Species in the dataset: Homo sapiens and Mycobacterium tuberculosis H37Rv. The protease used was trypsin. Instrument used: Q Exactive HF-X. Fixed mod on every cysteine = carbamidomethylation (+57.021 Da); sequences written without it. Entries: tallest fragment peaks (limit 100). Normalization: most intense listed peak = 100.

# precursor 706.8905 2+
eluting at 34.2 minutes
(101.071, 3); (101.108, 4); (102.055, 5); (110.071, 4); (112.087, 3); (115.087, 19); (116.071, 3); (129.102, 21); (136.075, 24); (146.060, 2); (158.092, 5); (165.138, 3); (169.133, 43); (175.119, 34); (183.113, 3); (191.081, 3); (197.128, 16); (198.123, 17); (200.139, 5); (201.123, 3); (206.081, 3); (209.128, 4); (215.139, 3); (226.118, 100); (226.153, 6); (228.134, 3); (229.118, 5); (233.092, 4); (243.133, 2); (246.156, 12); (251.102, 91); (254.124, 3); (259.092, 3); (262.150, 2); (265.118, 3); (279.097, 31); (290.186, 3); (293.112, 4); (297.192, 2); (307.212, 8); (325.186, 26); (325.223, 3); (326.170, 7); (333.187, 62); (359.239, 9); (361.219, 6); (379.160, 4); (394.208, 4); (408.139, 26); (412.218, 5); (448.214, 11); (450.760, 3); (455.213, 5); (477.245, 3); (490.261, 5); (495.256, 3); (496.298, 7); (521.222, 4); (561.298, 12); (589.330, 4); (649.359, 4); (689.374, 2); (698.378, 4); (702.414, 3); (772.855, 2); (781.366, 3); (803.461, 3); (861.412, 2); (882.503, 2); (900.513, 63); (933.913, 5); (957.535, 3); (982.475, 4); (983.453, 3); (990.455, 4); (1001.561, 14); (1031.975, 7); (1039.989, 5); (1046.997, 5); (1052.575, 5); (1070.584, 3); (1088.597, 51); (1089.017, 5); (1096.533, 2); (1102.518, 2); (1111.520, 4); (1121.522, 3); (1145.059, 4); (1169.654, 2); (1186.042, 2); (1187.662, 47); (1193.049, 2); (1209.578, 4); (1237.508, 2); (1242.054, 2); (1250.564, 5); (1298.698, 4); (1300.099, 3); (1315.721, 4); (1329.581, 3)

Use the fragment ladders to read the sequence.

The precursor is at m/z 706.8905, its charge is 2+, and its neutral mass is 1411.766 Da.

y ions in order from the C-terminus, measured from water plus a proton (19.018):
y1 175.119: +156.101 = R
y2 262.150: +87.031 = S
y3 361.219: +99.069 = V
y4 490.261: +129.042 = E
y5 589.330: +99.069 = V
y6 702.414: +113.084 = L/I
y7 803.461: +101.047 = T
y8 900.513: +97.052 = P
y9 1001.561: +101.048 = T
y10 1088.597: +87.036 = S
y11 1187.662: +99.065 = V
y12 1315.721: +128.059 = Q
MH+ - last y ion: 97.05 = P

b ladder, starting at 1.007 for a proton, read from the N-terminus:
b2 226.118: +225.111 = maybe P + Q; order not shown
b3 325.186: +99.068 = V
b4 412.218: +87.032 = S

This spectrum was matched to PQVSTPTLVEVSR, which has a computed mass of 1411.767 Da. These steps cannot tell L from I.

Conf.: 0.99
Explained peaks: 226.118 b2; 900.513 y8; 1088.597 y10; 1187.662 y11; 175.119 y1; 325.186 b3; 198.123 a2; 197.128 internal TL-H2O; 1001.561 y9; 361.219 y3; 158.092 y1-NH3; 200.139 internal QV-CO; 229.118 internal VE; 102.055 immonium E; 490.261 y4; 412.218 b4; 1298.698 y12-NH3; 589.330 y5; 1315.721 y12; 698.378 parent-NH3^2+; 649.359 y12-H2O^2+; 394.208 b4-H2O; 803.461 y7; 112.087 immonium R-NH3; 495.256 b5-H2O; 201.123 internal VE-CO; 228.134 internal QV; 702.414 y6; 215.139 internal TL; 101.071 immonium Q; 1070.584 y10-H2O; 450.760 y8^2+; 297.192 a3; 262.150 y2; 882.503 y8-H2O; 1169.654 y11-H2O